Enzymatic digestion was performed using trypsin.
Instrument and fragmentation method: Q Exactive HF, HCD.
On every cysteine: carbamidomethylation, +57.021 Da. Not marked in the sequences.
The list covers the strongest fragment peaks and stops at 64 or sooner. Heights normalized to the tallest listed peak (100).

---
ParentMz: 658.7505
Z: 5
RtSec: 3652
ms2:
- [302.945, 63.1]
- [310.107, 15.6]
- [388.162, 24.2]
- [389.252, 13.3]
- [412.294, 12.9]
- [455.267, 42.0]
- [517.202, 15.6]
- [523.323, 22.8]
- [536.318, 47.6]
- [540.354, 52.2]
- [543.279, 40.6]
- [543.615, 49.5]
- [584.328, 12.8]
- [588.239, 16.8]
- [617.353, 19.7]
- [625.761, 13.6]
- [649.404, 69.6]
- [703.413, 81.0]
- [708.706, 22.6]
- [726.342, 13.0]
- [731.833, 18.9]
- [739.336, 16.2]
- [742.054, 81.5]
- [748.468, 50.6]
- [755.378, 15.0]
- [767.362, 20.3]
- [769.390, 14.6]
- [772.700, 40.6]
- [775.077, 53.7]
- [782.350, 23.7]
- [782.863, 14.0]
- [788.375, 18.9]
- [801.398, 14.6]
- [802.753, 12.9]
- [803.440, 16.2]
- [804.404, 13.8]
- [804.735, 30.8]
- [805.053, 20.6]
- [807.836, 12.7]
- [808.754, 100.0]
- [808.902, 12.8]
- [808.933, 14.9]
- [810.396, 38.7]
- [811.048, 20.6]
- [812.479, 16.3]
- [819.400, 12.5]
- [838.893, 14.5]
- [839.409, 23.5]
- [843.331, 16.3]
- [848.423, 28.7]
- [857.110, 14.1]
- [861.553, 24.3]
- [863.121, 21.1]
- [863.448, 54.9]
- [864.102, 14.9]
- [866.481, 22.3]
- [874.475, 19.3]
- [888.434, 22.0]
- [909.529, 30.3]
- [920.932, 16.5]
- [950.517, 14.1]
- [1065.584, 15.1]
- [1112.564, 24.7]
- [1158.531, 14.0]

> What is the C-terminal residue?
Lysine, i.e. K.

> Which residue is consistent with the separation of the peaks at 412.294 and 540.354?
The observed gap, 128.060, agrees with the residue mass of glutamine (Q), 128.059.

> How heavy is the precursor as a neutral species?
That works out to 3288.716 Da: (m/z − 1.00728) × 5.

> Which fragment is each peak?
* 389.252 = y3 +NKK
* 536.318 = y4 +F
* 649.404 = y5 +I
* 748.468 = y6 +V
* 861.553 = y7 +L
* 1112.564 = y18 2+
* 742.054 = y18 3+
* 775.077 = y19 3+ +V
* 808.754 = y20 3+ +T
* 863.121 = y21 3+ +Y
* 412.294 = b4
* 540.354 = b5 +Q
* 703.413 = b6 +Y
* 866.481 = b7 +Y
* 584.328 = b10 2+ +TVT
* 1158.531 = b19 2+
* 772.700 = b19 3+
* 810.396 = b20 3+ +L
* 523.323 = b5-NH3
* 863.448 = y21 3+ 13C

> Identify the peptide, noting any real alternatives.
KVLAQYYTVTDEHHRSEEELLVIFNKK
Estimated confidence: almost certain, 99%